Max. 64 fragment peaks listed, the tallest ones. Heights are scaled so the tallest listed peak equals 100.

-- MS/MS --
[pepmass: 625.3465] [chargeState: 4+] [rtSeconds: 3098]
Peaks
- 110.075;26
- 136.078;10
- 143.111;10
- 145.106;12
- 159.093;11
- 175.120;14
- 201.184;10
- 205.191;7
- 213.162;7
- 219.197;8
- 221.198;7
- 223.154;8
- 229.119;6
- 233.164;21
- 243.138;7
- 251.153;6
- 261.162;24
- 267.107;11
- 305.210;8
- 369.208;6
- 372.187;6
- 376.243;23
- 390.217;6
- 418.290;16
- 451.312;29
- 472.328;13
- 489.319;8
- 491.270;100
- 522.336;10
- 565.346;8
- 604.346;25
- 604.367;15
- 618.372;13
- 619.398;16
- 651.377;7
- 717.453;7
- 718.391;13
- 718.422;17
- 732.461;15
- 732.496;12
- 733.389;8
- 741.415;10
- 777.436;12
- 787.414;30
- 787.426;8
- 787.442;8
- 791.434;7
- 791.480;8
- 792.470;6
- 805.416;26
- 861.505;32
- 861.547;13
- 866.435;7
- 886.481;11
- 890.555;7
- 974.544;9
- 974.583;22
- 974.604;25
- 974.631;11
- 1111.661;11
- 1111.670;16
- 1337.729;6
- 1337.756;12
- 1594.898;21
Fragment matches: {"491.270": "b(2)", "861.505": "y(7)", "974.604": "y(8)", "376.243": "b(1)", "1594.898": "y(14)", "619.398": "y(5)", "604.367": "b(3)", "175.120": "y(1)", "718.391": "b(4)", "472.328": "y(4)", "1337.756": "y(11)", "1111.661": "y(9)", "886.481": "b(6)-H2O", "741.415": "y(13)(2+)", "305.210": "intact tag", "787.426": "b(5)-H2O"}
Leading candidate: (itraq8)-ADLNSVLGSPEHLELFLLAR (99%)
PTMs: an iTRAQ 8-plex tag on the N-terminus; Formula: C106[13C]7H184N29[15N]O33; Backbone bonds with an ion: 13 of 19; Source protein: MYB binding protein 1a (MYBBP1A, A0ABI8AC58); Protein's organism: Felis catus; Precursor neutral mass: 2497.357 Da; Stretches of unproven order: S5-V6, G8-S9, P10-E11, E14-L15, L17-A19

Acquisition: The material is from Felis catus. Recorded for this sample: time: 7 days post-infection. The digest was prepared with trypsin. Instrument = TripleTOF 5600.